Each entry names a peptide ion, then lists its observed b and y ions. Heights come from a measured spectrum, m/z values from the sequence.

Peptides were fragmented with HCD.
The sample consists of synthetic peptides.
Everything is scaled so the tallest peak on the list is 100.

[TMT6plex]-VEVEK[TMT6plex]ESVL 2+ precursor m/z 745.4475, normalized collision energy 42
132.102 3 y1
231.170 28 y2
329.239 62 b1
447.245 3 y4
458.281 100 b2
516.811 11 y7²⁺
522.329 17 b5²⁺
557.350 38 b3
586.850 39 b6²⁺
630.366 35 b7²⁺
679.900 10 b8²⁺
686.392 54 b4
804.503 24 y5
933.545 12 y6
1032.614 9 y7
1161.656 12 y8

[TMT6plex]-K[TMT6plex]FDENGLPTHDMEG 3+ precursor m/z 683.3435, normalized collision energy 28
205.082 3 y2
294.218 2 b1²⁺
336.122 3 y3
425.265 29 b3²⁺
489.787 6 b4²⁺
546.808 8 b5²⁺
575.319 35 b6²⁺
588.208 11 y5
631.861 100 b7²⁺
680.387 6 b8²⁺
730.911 40 b9²⁺
786.309 11 y7
856.954 5 b11²⁺
1262.714 3 b7

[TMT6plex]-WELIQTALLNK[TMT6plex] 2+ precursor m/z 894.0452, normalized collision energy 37
376.276 37 y1
416.250 39 b1
490.319 49 y2
545.292 100 b2
603.403 39 y3
658.376 84 b3
716.487 27 y4
771.460 52 b4
787.524 25 y5
888.572 29 y6
899.519 32 b5
1000.567 22 b6
1016.630 28 y7
1071.604 20 b7
1129.714 16 y8
1184.688 19 b8
1242.798 11 y9
1297.772 8 b9
1371.841 8 y10
1411.815 3 b10

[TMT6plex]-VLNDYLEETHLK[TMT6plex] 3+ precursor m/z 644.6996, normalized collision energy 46
313.713 7 y3²⁺
329.239 29 b1
376.276 50 y1
442.323 17 b2
489.360 49 y2
556.366 16 b3
626.419 10 y3
671.393 100 b4
727.466 4 y4
834.456 24 b5
856.509 2 y5
947.540 6 b6
985.552 1 y6
1076.583 4 b7
1205.625 1 b8

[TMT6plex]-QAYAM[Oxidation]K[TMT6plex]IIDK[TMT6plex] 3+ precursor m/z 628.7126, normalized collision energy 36
358.229 51 b1
376.276 100 y1
429.266 31 b2
491.303 29 y2
537.868 15 y5²⁺
584.333 10 b6²⁺
592.329 23 b3
604.387 36 y3
611.386 4 y6²⁺
640.875 8 b7²⁺
646.904 5 y7²⁺
663.366 17 b4
697.418 7 b8²⁺
717.471 23 y4
728.436 6 y8²⁺
754.931 16 b9²⁺
763.954 17 y9²⁺
810.402 3 b5
1508.855 13 b9

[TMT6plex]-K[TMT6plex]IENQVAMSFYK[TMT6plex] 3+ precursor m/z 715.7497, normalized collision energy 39
294.218 7 b1²⁺
350.760 4 b2²⁺
376.276 35 y1
415.281 17 b3²⁺
472.302 28 b4²⁺
536.332 100 b5²⁺
539.339 30 y2
585.866 40 b6²⁺
587.428 7 b1
621.385 36 b7²⁺
686.407 16 y3
686.905 6 b8²⁺
700.512 2 b2
730.421 5 b9²⁺
773.440 25 y4
829.555 3 b3
904.480 13 y5
943.598 6 b4
975.517 17 y6
1071.656 5 b5
1074.586 3 y7
1170.725 2 b6
1202.644 1 y8
1241.762 2 b7

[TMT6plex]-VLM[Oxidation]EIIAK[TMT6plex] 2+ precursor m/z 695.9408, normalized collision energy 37
329.239 100 b1
376.276 41 y1
442.323 55 b2
447.313 53 y2
560.397 53 y3
589.358 11 b3
673.481 25 y4
718.401 15 b4
802.524 38 y5
831.485 42 b5
949.559 41 y6
1015.606 18 b7

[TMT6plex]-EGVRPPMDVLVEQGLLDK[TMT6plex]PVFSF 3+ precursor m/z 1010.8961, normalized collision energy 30
253.118 9 y2
359.213 4 b1
400.187 7 y3
556.292 100 b8²⁺
596.308 35 y5
605.826 15 b9²⁺
647.884 5 y9²⁺
662.368 51 b10²⁺
671.404 7 b4
711.902 63 b11²⁺
776.424 70 b12²⁺
840.453 66 b13²⁺
868.964 75 b14²⁺
925.506 71 b15²⁺
953.566 57 y6
982.048 32 b16²⁺
1039.561 70 b17²⁺
1068.593 37 y7
1111.577 11 b8
1180.642 7 y19²⁺
1181.677 31 y8
1210.645 8 b9
1218.190 56 b18²⁺
1294.761 9 y9
1316.251 8 b20²⁺
1323.729 6 b10
1351.782 26 y10
1422.798 6 b11
1479.841 9 y11
1551.840 5 b12
1608.883 4 y12

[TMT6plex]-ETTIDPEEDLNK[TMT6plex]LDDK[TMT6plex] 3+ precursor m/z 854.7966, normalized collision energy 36
359.213 18 b1
360.210 2 y4²⁺
376.276 39 y1
460.260 10 b2
491.303 25 y2
538.839 5 y5²⁺
561.308 16 b3
595.861 5 y6²⁺
606.330 10 y3
652.403 32 y7²⁺
674.392 12 b4
709.916 6 y8²⁺
719.414 9 y4
774.438 7 y9²⁺
789.419 100 b5
838.959 1 y10²⁺
887.485 76 y11²⁺
922.488 6 b12²⁺
944.999 5 y12²⁺
979.030 2 b13²⁺
1001.541 2 y13²⁺
1015.515 4 b7
1036.544 11 b14²⁺
1052.065 2 y14²⁺
1076.672 3 y5
1094.057 13 b15²⁺
1102.589 5 y15²⁺
1144.557 3 b8
1190.714 3 y6
1259.584 11 b9
1303.799 2 y7
1372.668 2 b10
1418.826 2 y8
1486.711 2 b11
1773.964 3 y11

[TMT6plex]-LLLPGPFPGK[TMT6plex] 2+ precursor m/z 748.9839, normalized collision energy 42
343.254 81 b1
376.276 14 y1
433.297 5 y2
456.338 100 b2
464.776 2 y7²⁺
530.350 91 y3
569.422 35 b3
677.418 7 y4
723.497 4 b5
774.471 14 y5
831.493 11 y6
928.545 34 y7
967.618 1 b7
1041.629 2 y8

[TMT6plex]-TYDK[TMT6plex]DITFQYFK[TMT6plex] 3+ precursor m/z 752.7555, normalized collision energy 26
331.218 5 b1
376.276 45 y1
483.787 4 b4²⁺
523.344 27 y2
541.300 100 b5²⁺
597.842 35 b6²⁺
609.308 29 b3
648.366 31 b7²⁺
686.407 26 y3
721.900 35 b8²⁺
785.930 53 b9²⁺
814.466 18 y4
824.479 61 y9²⁺
867.461 24 b10²⁺
881.993 6 y10²⁺
940.995 13 b11²⁺
961.534 18 y5
963.524 10 y11²⁺
1062.582 16 y6
1175.666 27 y7

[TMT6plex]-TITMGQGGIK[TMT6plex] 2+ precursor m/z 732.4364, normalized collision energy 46
331.218 100 b1
376.276 49 y1
444.302 44 b2
489.360 7 y2
545.350 39 b3
546.381 9 y3
603.403 17 y4
676.390 10 b4
733.412 11 b5
788.483 8 y6
861.470 8 b6
918.492 4 b7
919.523 8 y7
975.513 5 b8

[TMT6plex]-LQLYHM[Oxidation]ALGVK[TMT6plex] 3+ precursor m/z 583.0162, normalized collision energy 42
343.254 20 b1
376.276 62 y1
442.763 59 b5²⁺
471.313 76 b2
475.344 17 y2
516.281 20 b6²⁺
532.366 82 y3
551.799 4 b7²⁺
584.397 95 b3
645.450 35 y4
716.487 34 y5
747.460 100 b4
863.522 2 y6
884.519 6 b5